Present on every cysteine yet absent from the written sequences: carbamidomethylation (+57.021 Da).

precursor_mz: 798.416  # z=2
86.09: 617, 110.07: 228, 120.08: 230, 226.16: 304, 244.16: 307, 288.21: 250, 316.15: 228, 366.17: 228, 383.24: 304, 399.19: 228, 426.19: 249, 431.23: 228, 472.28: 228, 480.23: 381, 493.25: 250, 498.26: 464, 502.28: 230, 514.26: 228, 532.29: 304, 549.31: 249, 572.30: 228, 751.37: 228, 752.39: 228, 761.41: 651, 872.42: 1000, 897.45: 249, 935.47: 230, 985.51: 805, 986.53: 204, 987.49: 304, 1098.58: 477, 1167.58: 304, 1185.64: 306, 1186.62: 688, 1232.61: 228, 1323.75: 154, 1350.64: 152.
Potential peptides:
  (-17.03)-QLSVSLLCYNFLR - 0.85
Mods: cyclisation to pyroglutamate on the N-terminus
Calculated monoisotopic mass: 1594.8177 Da
Share of listed intensity explained: 41%
Backbone bonds with an ion: 5 of 12
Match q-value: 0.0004
Source protein: U3 small nucleolar RNA-associated protein 6 homolog (UTP6, Q9NYH9)
Residues: 374-386
Taxon: Homo sapiens
Order not fixed by the main ion series: Q1-S5, C8-Y9, N10-F11, L12-R13
Ion assignments: y2 288.21, y4 549.31, y6 872.42, y7 985.51, y7(2+) 493.25, y8 1098.58, b5 498.26, y4-NH3 532.29, y9-H2O 1167.58, L/I immonium 86.09, F immonium 120.08

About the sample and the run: This one is from Homo sapiens. Sample details: material: induced pluripotent stem cells; strain: 32R1-P32. Digestion of the proteins employed trypsin. MS instrument: TripleTOF 5600.